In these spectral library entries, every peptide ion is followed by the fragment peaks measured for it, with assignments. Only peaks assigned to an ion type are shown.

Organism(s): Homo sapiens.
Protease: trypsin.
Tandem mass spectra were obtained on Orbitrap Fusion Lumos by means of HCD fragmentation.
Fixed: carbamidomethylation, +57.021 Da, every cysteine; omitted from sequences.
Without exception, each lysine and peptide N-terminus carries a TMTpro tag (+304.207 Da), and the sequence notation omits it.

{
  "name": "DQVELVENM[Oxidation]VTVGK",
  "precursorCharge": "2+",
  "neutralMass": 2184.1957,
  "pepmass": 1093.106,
  "peak_list": [[305.2136, 11, "tag ion"], [420.2421, 38, "b1"], [451.3209, 22, "y1"], [508.3423, 100, "y2"], [548.3015, 30, "b2"], [607.4109, 32, "y3"], [619.3749, 11, "a3"], [647.3690, 35, "b3"], [708.4572, 39, "y4"], [776.4118, 69, "b4"], [889.4960, 56, "b5"], [988.5635, 49, "b6"], [1004.6055, 16, "y7-CH4SO"], [1061.1061, 28, "precursor-CH4SO 2+"], [1117.6080, 30, "b7"], [1133.6539, 22, "y8-CH4SO"], [1197.6467, 16, "y8"], [1231.6492, 14, "b8"], [1314.6848, 11, "b9-CH4SO"], [1315.6860, 12, "b9-CH4SO isotope"]]
}
Confidence: confident, 99%

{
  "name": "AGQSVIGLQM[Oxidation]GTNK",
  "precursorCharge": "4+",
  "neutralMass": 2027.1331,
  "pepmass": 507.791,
  "peak_list": [[299.1712, 18, "int. GLQ"], [305.2143, 40, "tag ion"], [376.2518, 36, "b1"], [433.2734, 42, "b2"], [451.3206, 65, "y1"], [490.7616, 18, "y6-H2O 2+"], [561.3322, 65, "b3"], [565.3636, 60, "y2"], [630.3539, 98, "b4-H2O"], [648.3646, 100, "b4"], [666.4113, 16, "y3"], [705.4224, 20, "y4-H2O"], [723.4332, 47, "y4"], [747.4329, 44, "b5"], [806.4697, 14, "y5-CH4SO"], [870.4689, 18, "y5"]]
}
Confidence: confident, 99%

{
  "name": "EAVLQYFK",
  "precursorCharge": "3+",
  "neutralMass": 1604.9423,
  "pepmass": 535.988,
  "peak_list": [[120.0809, 19, "immonium F"], [136.0757, 38, "immonium Y"], [242.1498, 8, "int. LQ"], [299.6984, 5, "y2 2+"], [305.2150, 5, "tag ion"], [434.2570, 13, "b1"], [451.3203, 59, "y1"], [477.2996, 4, "a2"], [505.2944, 51, "b2"], [576.3682, 11, "a3"], [598.3887, 51, "y2"], [604.3630, 100, "b3"], [717.4469, 36, "b4"], [761.4518, 29, "y3"], [845.5046, 21, "b5"], [872.4847, 5, "y4-NH3"], [889.5116, 3, "y4"]]
}
Confidence: confident, 99%

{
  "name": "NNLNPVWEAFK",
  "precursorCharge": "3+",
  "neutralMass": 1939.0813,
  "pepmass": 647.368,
  "peak_list": [[120.0810, 6, "immonium F"], [159.0918, 29, "immonium W"], [169.1337, 22, "int. PV-CO"], [197.1285, 5, "int. PV"], [288.1345, 4, "int. WE-CO"], [305.2147, 4, "tag ion"], [316.1295, 10, "int. WE"], [383.2081, 3, "int. PVW"], [387.1666, 4, "int. WEA"], [419.2582, 6, "b1"], [451.3207, 43, "y1"], [512.2507, 5, "int. PVWE"], [533.3009, 39, "b2"], [598.3890, 45, "y2"], [618.3902, 5, "a3"], [669.4260, 33, "y3"], [732.4330, 5, "a4"], [743.4012, 4, "b4-NH3"], [760.4276, 100, "b4"], [780.4582, 4, "y4-H2O"], [798.4682, 18, "y4"], [857.4802, 6, "b5"], [928.5534, 5, "a6"], [939.5207, 3, "b6-NH3"], [956.5482, 25, "b6"], [984.5468, 23, "y5"]]
}
Confidence: confident, 99%